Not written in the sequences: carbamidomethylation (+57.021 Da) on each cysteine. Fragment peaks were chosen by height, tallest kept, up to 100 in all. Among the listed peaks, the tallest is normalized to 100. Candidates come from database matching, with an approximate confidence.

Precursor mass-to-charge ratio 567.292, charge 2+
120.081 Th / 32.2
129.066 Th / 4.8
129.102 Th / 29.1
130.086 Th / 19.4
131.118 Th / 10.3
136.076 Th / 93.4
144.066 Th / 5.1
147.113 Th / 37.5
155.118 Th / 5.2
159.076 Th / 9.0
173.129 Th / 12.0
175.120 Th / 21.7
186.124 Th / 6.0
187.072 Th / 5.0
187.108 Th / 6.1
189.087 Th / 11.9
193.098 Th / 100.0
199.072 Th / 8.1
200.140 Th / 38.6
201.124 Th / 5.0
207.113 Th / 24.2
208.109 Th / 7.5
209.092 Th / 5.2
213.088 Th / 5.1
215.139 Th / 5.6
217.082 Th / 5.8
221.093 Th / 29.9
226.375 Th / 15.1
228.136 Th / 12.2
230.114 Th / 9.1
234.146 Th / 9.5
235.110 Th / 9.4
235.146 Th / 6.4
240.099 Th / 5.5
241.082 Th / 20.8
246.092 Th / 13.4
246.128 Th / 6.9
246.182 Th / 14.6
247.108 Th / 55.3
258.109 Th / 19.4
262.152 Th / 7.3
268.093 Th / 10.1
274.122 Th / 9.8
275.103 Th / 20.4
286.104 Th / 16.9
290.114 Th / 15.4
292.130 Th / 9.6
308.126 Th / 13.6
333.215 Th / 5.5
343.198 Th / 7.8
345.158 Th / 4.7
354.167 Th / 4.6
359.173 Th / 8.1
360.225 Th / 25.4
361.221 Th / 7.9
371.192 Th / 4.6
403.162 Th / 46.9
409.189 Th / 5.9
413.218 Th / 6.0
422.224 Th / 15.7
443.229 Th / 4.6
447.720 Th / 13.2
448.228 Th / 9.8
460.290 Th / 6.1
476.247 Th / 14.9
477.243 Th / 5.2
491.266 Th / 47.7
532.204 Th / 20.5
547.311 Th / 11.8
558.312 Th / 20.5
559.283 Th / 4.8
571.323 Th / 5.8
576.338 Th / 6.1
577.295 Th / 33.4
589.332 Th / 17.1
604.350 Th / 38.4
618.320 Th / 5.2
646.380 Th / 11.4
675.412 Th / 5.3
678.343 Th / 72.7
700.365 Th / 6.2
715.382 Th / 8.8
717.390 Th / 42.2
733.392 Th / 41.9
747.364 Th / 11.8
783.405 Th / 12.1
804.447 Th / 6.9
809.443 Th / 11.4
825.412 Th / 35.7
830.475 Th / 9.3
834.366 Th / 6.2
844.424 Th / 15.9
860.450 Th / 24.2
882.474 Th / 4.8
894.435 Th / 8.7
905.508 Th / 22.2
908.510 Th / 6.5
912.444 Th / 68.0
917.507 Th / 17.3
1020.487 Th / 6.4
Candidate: DTSIQEVVSR 90%
Modifications: none
Calculated mass: 1132.5724 Da
Cleavages seen: 8 of 9
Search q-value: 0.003
Protein: MAP7 domain-containing protein 3 (MAP7D3, Q8IWC1)
Taxon: Homo sapiens
Observed mass: 1132.569 Da
Residues whose order the peaks leave open: D1-T2
Annotation:
- 175.120: y1
- 189.087: a2
- 199.072: b2-H2O
- 217.082: b2
- 262.152: y2
- 286.104: b3-H2O
- 361.221: y3
- 460.290: y4
- 571.323: y5-H2O
- 589.332: y5
- 700.365: y6-NH3
- 717.390: y6
- 830.475: y7
- 917.507: y8

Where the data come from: This sample is of Homo sapiens origin. Sample details: strain: MCF7; material: cells; extract: pan-14-3-3 immunoprecipitation. The proteins underwent trypsin digestion. Data were collected with HCD fragmentation on Orbitrap Exploris 480.